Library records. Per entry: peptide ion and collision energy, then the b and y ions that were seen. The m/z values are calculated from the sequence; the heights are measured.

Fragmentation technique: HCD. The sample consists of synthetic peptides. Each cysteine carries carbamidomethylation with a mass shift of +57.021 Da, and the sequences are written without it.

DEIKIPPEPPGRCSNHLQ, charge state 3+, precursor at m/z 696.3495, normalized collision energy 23
147.076/32 "y1"
245.077/12 "b2"
260.160/6 "y2"
358.161/8 "b3"
397.219/2 "y3"
397.226/2 "b7++"
486.256/6 "b4"
583.280/30 "y10++"
599.340/31 "b5"
744.854/100 "y13++"
801.396/17 "y14++"
845.914/4 "b15++"
865.444/9 "y15++"
914.444/9 "b16++"
921.986/4 "y16++"
922.488/13 "b8"
970.986/7 "b17++"
1165.553/2 "y10"

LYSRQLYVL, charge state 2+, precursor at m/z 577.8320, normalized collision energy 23
132.102/14 "y1"
231.170/36 "y2"
277.155/8 "b2"
324.677/1 "b5++"
364.187/1 "b3"
381.219/8 "b6++"
394.234/5 "y3"
439.758/1 "y7++"
462.751/42 "b7++"
507.318/1 "y4"
512.285/31 "b8++"
520.288/2 "b4"
521.290/2 "y8++"
635.376/1 "y5"
648.346/6 "b5"
761.430/31 "b6"
791.477/2 "y6"
878.509/22 "y7"
924.494/100 "b7"
1023.562/34 "b8"
1041.573/4 "y8"

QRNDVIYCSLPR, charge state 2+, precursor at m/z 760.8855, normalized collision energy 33
175.119/38 "y1"
272.172/43 "y2"
285.167/27 "b2"
385.256/13 "y3"
399.210/8 "b3"
445.230/7 "b7++"
472.288/17 "y4"
514.237/100 "b4"
525.245/3 "b8++"
613.305/15 "b5"
632.318/23 "y5"
696.856/11 "y11++"
726.389/26 "b6"
795.382/58 "y6"
889.453/13 "b7"
908.466/51 "y7"
1007.534/95 "y8"
1049.483/5 "b8"
1122.561/20 "y9"
1136.515/18 "b9"
1236.604/52 "y10"
1249.599/36 "b10"
1346.652/8 "b11"

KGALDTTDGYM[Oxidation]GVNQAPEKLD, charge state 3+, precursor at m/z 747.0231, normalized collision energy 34
134.045/12 "y1"
186.124/5 "b2"
243.140/11 "b5++"
247.129/17 "y2"
257.161/5 "b3"
301.163/13 "y5++"
370.245/12 "b4"
375.224/42 "y3"
485.272/16 "b5"
504.266/10 "y4"
511.743/10 "b10++"
585.261/24 "b11++"
586.320/12 "b6"
601.319/100 "y5"
613.772/12 "b12++"
672.356/36 "y6"
687.367/8 "b7"
784.357/18 "b15++"
800.415/5 "y7"
802.394/23 "b8"
819.875/7 "b16++"
859.416/41 "b9"
914.458/26 "y8"
1022.479/50 "b10"
1070.548/11 "y10"
1169.514/9 "b11"
1226.536/15 "b12"
1325.604/7 "b13"

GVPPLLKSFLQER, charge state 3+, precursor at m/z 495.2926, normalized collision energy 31
157.097/12 "b2"
175.119/5 "y1"
216.614/1 "y3++"
273.156/1 "y4++"
304.162/4 "y2"
346.690/1 "y5++"
390.206/1 "y6++"
432.220/13 "y3"
454.253/4 "y7++"
510.795/8 "y8++"
545.304/12 "y4"
567.338/10 "y9++"
615.864/91 "y10++"
655.379/2 "b12++"
664.390/100 "y11++"
692.373/7 "y5"
779.405/18 "y6"
907.500/10 "y7"
1020.584/7 "y8"
1133.668/2 "y9"
1230.720/2 "y10"

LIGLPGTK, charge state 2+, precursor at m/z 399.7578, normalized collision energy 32
147.113/4 "y1"
227.175/11 "b2"
248.160/5 "y2"
284.197/6 "b3"
305.182/3 "y3"
343.216/2 "y7++"
402.235/100 "y4"
515.319/3 "y5"
572.340/81 "y6"
685.424/17 "y7"

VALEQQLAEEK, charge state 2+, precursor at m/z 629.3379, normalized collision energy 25
147.113/12 "y1"
171.113/80 "b2"
276.155/25 "y2"
284.197/35 "b3"
359.193/1 "y6++"
405.198/29 "y3"
413.239/21 "b4"
423.222/11 "y7++"
476.235/44 "y4"
487.743/9 "y8++"
541.298/8 "b5"
544.285/100 "y9++"
579.804/22 "y10++"
589.319/27 "y5"
669.357/8 "b6"
717.378/28 "y6"
782.441/7 "b7"
845.436/54 "y7"
853.478/5 "b8"
974.479/62 "y8"
982.520/4 "b9"
1087.563/47 "y9"
1111.563/2 "b10"
1158.600/17 "y10"

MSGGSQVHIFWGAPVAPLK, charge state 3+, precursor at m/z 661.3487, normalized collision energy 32
147.113/21 "y1"
219.080/40 "b2"
260.197/7 "y2"
312.708/15 "y6++"
357.250/100 "y3"
392.674/4 "b8++"
428.287/31 "y4"
449.216/4 "b9++"
522.750/2 "b10++"
527.355/4 "y5"
624.408/57 "y6"
668.382/16 "y12++"
679.819/4 "b13++"
695.445/9 "y7"
717.916/3 "y13++"
752.466/37 "y8"
781.946/3 "y14++"
784.341/6 "b8"
825.462/4 "y15++"
853.972/8 "y16++"
882.483/42 "y17++"
897.425/7 "b9"
925.999/72 "y18++"
938.546/30 "y9"
1044.493/6 "b10"
1085.614/61 "y10"
1198.698/19 "y11"
1335.757/21 "y12"
1434.826/4 "y13"

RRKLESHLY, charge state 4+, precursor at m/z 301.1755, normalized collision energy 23
182.081/27 "y1"
221.156/2 "b3++"
295.165/4 "y2"
303.179/44 "b7+++"
340.874/9 "b8+++"
342.219/1 "b5++"
385.735/4 "b6++"
454.265/100 "b7++"
519.256/2 "y4"

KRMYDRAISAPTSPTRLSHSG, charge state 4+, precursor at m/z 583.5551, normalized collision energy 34
163.071/23 "y2"
285.203/1 "b2"
300.130/2 "y3"
387.162/1 "y4"
398.213/1 "b10+++"
425.721/6 "b6++"
427.728/6 "y8++"
461.240/1 "b7++"
464.247/1 "b12+++"
471.244/3 "y9++"
493.258/1 "b13+++"
500.246/1 "y5"
517.782/1 "b8++"
546.629/3 "y16+++"
561.298/7 "b9++"
570.294/7 "y11++"
579.307/100 "b4"
596.816/36 "b10++"
611.325/10 "b16+++"
649.019/5 "b17+++"
678.030/53 "b18+++"
683.006/1 "y19+++"
694.334/8 "b5"
695.867/10 "b12++"
723.716/36 "b19+++"
739.383/6 "b13++"
741.389/1 "y15++"
757.395/2 "y7"
854.448/11 "y8"
941.480/3 "y9"
1042.528/1 "y10"

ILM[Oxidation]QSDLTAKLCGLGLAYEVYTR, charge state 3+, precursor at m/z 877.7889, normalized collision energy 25
175.119/15 "y1"
227.175/48 "b2"
276.167/14 "y2"
374.211/56 "b3"
439.230/17 "y3"
502.269/23 "b4"
538.298/18 "y4"
667.341/42 "y5"
695.857/65 "b12++"
704.328/24 "b6"
724.368/16 "b13++"
809.421/28 "b15++"
817.412/28 "b7"
821.935/34 "y14++"
830.404/100 "y6"
857.453/55 "y15++"
901.441/97 "y7"
907.977/49 "y16++"
964.519/25 "y17++"
989.497/22 "b9"
1014.525/23 "y8"
1022.033/35 "y18++"
1065.549/69 "y19++"
1071.547/93 "y9"
1129.578/76 "y20++"
1203.096/57 "y21++"
1259.638/21 "y22++"
1390.707/20 "b12"
1401.683/18 "y12"